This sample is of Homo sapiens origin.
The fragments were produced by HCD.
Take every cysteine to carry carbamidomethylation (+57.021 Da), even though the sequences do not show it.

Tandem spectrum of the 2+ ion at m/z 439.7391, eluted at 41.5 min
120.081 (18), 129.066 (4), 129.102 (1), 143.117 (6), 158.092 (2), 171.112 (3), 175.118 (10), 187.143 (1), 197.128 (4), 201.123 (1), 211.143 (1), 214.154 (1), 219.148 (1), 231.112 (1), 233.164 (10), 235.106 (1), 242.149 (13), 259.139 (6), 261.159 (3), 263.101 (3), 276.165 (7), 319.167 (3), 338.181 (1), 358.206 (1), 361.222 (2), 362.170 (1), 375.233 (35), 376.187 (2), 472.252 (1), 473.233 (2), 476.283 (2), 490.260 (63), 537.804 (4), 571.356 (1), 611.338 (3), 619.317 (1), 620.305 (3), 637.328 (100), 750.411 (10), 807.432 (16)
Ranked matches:
1) AGLFDVTR (99%)
Modifications: none | Calculated mass: 877.4658 Da | Error: -2.4 ppm | Backbone bonds with an ion: 7 of 7 | From protein: Tripeptidyl-peptidase 1 (TPP1, O14773) | Position in protein: 513-520 | Observed mass: 877.464 Da
Explained peaks: y1 (175.118); y2 (276.165); y3 (375.233); y4 (490.260); y5 (637.328); y5^2 (319.167); y6 (750.411); y7 (807.432); b2 (129.066); b3 (242.149); y1-17 (158.092); y2-17 (259.139); y3-17 (358.206); y4-18 (472.252); y4-17 (473.233); y5-18 (619.317); y5-17 (620.305); a3 (214.154); int GL-28 (143.117); int GL (171.112); int VT (201.123); int LF-28 (233.164); int FD-28 (235.106); int LF (261.159); int FD (263.101); int FDV (362.170); int LFD (376.187); immonium F (120.081)